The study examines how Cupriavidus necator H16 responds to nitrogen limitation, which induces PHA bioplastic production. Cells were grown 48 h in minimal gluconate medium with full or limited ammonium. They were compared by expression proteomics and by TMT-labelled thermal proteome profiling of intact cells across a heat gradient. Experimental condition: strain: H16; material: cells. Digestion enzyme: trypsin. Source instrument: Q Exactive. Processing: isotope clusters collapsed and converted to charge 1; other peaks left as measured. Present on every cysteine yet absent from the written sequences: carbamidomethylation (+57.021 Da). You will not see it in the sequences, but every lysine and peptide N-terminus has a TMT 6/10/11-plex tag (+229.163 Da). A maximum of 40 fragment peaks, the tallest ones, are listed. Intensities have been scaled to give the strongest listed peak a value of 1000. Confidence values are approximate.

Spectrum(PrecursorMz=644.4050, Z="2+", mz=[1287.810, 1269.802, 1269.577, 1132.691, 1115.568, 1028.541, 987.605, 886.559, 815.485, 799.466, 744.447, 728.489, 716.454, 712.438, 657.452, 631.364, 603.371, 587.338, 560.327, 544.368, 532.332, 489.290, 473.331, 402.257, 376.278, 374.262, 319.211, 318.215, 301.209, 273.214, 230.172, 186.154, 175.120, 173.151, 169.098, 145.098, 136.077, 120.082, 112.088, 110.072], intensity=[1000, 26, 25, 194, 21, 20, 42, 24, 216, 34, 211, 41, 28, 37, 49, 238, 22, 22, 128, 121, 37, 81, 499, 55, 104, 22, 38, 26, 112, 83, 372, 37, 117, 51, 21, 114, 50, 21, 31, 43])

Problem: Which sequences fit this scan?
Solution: ATSAALAPK
Estimated probability: 0.99

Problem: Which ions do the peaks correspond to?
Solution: 1287.810 (precursor), 473.331 (y2), 230.172 (intact tag), 631.364 (b5), 815.485 (b7), 744.447 (b6), 560.327 (b4), 544.368 (y3), 301.209 (b1), 376.278 (y1), 273.214 (a1), 489.290 (b3), 402.257 (b2), 657.452 (y4), 987.605 (y8), 728.489 (y5), 532.332 (a4), 716.454 (a6), 886.559 (y7), 374.262 (a2), 603.371 (a5), 169.098 (internal-AP)

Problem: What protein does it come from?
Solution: FadR family transcriptional regulator (E6A55_31570, A0AAF1D4N8), residues 3 to 11.

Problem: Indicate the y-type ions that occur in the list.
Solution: y1, y2, y3, y4, y5, y7 and y8.